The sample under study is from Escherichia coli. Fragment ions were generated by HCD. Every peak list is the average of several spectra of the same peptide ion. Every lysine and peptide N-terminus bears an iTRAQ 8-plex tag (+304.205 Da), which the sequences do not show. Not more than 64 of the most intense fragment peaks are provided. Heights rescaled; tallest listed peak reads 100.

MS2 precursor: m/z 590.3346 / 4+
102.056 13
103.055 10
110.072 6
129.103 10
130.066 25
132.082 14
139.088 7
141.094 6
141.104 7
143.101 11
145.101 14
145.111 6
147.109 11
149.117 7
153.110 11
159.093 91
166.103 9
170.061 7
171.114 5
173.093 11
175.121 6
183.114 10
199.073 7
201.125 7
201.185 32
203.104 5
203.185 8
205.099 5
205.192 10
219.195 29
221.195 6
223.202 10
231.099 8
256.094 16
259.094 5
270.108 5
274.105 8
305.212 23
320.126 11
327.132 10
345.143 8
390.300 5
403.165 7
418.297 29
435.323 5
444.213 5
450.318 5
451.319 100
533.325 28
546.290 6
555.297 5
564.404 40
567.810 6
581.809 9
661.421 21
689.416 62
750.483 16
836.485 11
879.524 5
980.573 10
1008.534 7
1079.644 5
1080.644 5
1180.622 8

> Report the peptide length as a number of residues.
Peptide length = 16 residues.

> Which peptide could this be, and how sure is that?
  IDGVFGDTAVVTEWLK, 0.99

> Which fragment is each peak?
102.056 [immonium E], 145.101 [internal-TA-CO], 159.093 [immonium W], 171.114 [internal-AV], 173.093 [internal-TA], 183.114 [internal-VT-H2O], 201.125 [internal-VT], 203.104 [internal-TE-CO], 205.099 [internal-FG], 231.099 [internal-TE], 256.094 [internal-GDT-H2O], 274.105 [internal-GDT], 305.212 [cleaved tag], 320.126 [internal-FGD], 345.143 [internal-GDTA], 390.300 [a1], 418.297 [b1], 451.319 [y1], 533.325 [b2], 564.404 [y2], 661.421 [a4], 689.416 [b4], 750.483 [y3], 836.485 [b5], 879.524 [y4], 980.573 [y5], 1008.534 [b7], 1079.644 [y6], 1080.644 [y6 13C], 1180.622 [b9]

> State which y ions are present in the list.
y1, y2, y3, y4, y5 and y6.

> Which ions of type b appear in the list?
b1, b2, b4, b5, b7 and b9.

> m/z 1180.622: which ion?
m/z 1180.622 is identified as b9, representing the first 9 residues (IDGVFGDTA), charge 1+.